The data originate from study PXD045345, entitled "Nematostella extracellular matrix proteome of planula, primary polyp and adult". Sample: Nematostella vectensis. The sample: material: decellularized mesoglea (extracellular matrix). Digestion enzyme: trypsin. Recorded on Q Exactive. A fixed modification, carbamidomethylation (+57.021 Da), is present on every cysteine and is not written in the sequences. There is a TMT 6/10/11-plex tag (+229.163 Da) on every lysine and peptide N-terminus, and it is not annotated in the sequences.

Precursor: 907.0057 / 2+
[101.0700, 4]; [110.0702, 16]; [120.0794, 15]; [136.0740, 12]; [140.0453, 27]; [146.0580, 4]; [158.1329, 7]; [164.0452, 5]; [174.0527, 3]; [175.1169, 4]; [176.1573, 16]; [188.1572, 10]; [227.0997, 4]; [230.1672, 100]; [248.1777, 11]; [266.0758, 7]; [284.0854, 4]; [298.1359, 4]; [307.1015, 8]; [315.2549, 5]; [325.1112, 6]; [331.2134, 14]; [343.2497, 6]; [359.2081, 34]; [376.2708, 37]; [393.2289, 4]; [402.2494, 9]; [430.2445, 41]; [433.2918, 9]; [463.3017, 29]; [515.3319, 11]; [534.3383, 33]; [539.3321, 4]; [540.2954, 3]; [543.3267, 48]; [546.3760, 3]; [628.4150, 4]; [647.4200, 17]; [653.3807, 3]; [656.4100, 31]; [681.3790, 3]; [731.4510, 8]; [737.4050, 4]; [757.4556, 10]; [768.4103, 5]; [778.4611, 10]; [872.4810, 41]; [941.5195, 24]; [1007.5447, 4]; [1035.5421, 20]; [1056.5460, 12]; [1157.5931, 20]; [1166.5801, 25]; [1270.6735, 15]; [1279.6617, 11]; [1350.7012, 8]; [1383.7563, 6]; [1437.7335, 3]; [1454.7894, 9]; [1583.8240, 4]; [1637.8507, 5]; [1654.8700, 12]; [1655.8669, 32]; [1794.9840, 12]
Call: EALLTDYMIASK
Estimated confidence: firm
Modifications: only the fixed ones | Calculated monoisotopic mass: 1812.0109 Da | Error: -7.7 ppm | Share of listed intensity explained: 70% | Bonds covered: 11 of 11 | Protein's organism: Nematostella vectensis | Precursor neutral mass: 1811.997 Da | Residues whose order the peaks leave open: none
Marked peaks: whole tag (230.1672); b3 (543.3267); b6 (872.4810); b2 (430.2445); y1 (376.2708); b1 (359.2081); y3 (534.3383); b4 (656.4100); y2 (463.3017); b8 (1166.5801); y6 (941.5195); y8 (1157.5931); b7 (1035.5421); y4 (647.4200); y9 (1270.6735); a1 (331.2134); imm Y (136.0740); y7 (1056.5460); a3 (515.3319); b9 (1279.6617); y5 (778.4611); b5 (757.4556); y11 (1454.7894); a2 (402.2494); b10 (1350.7012); y10 (1383.7563); a7 (1007.5447); a4 (628.4150); b11 (1437.7335)